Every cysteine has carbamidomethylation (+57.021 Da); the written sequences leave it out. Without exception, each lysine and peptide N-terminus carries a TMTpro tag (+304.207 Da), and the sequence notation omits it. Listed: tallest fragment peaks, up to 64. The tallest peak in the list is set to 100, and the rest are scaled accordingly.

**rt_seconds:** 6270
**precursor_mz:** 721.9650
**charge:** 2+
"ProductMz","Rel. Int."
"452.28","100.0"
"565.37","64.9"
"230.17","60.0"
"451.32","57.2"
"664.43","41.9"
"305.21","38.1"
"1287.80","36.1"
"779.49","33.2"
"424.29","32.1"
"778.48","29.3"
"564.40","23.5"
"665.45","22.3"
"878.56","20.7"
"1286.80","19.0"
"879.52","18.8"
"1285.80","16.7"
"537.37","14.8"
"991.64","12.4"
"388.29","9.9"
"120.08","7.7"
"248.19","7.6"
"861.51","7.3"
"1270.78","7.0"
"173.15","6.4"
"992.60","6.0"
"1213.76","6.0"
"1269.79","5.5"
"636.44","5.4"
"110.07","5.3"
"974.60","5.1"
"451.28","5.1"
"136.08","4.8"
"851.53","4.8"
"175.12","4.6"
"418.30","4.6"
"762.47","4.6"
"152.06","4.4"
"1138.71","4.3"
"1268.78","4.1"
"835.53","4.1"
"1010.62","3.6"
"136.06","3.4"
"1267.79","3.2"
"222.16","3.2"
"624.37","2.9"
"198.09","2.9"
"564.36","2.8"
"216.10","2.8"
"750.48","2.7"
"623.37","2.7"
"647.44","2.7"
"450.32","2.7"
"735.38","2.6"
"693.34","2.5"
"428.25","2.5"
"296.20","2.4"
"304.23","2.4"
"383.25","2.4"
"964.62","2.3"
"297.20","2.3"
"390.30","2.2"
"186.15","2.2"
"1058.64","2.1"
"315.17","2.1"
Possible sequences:
1) FIVNTLK (60%)
2) FLVNTLK (40%)
Mass alone cannot separate the I and L versions.
Observed mass: 1441.915 Da
Ion assignments (top candidate): b1 at 452.28, b2 at 565.37, y1 at 451.32, b3 at 664.43, whole tag at 305.21, y4 at 779.49, a1 at 424.29, b4 at 778.48, y2 at 564.40, y3 at 665.45, y5 at 878.56, b5 at 879.52, a2 at 537.37, y6 at 991.64, F immonium at 120.08, b5-H2O at 861.51, b6 at 992.60, a3 at 636.44, b6-H2O at 974.60, a5 at 851.53, y4-NH3 at 762.47, internal NT-H2O at 198.09, internal NT at 216.10, a4 at 750.48, y3-H2O at 647.44, internal IVNT at 428.25, a6 at 964.62, internal VNT at 315.17

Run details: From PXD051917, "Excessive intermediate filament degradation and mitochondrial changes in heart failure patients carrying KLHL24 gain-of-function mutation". The sample was taken from Homo sapiens. Digest: trypsin. For these measurements the instrument was Orbitrap Exploris 480 and fragmentation was done by HCD.